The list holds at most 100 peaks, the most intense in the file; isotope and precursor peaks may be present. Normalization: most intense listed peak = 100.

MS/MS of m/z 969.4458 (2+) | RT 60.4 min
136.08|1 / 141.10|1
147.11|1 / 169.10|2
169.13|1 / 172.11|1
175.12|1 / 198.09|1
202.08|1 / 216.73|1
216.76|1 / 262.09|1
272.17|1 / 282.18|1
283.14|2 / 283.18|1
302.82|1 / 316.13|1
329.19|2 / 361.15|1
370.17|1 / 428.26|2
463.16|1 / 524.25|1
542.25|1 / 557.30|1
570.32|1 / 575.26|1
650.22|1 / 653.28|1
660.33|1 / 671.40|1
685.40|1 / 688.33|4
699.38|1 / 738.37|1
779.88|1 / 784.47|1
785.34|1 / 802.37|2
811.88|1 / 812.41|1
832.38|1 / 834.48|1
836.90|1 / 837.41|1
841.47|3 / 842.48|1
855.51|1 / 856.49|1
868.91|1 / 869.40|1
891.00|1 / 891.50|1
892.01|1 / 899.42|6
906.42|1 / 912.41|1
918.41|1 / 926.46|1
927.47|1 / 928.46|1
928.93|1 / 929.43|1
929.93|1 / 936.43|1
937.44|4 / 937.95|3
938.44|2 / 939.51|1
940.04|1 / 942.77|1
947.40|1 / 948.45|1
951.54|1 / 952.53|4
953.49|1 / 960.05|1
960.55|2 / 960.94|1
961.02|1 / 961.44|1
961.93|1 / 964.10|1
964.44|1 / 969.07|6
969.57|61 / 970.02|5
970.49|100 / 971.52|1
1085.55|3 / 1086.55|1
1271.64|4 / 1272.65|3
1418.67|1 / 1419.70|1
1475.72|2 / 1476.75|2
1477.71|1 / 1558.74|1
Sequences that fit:
  NSNM(ox)GFWDDAVKEVGPR (99%)
Mass error: +1.7 ppm
Share of listed intensity explained: 15%
Cleavages seen: 14 of 16
Protein: GRB10-interacting GYF protein 2 (Gigyf2, Q6Y7W8)
Protein positions: 1079-1095
Observed mass: 1936.877 Da
Residues whose order the peaks leave open: G5-F6
Annotation:
175.12,y1
272.17,y2
329.19,y3
428.26,y4
557.30,y5
685.40,y6
784.47,y7
855.51,y8
1085.55,y10
1271.64,y11
1475.72,y13
738.37,y13^2
811.88,y14^2
868.91,y15^2
912.41,y16^2
202.08,b2
316.13,b3
463.16,b4
952.53,y9-H2O
953.49,y9-NH3
836.90,y15-CH4SO^2
650.22,b6-NH3
937.44,precursor-CH4SO^2
960.94,precursor-NH3^2
837.41,y15-CH4SO^2 M+1
937.95,precursor-CH4SO^2 M+1
1086.55,y10 M+1
1272.65,y11 M+1

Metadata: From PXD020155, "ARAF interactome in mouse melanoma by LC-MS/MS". The analysed material came from Mus musculus. The study asks which proteins bind ARAF in NRAS-mutated mouse melanoma cells. Endogenous ARAF was immunoprecipitated from ARAF-only cells (BRAF and CRAF double knockout, 5 replicates) and from control cells with shRNA knockdown of ARAF (4 replicates). The immune complexes were compared by label-free quantitative LC-MS/MS. The proteins had been digested by trypsin. Spectra were recorded on Q Exactive HF-X using HCD fragmentation.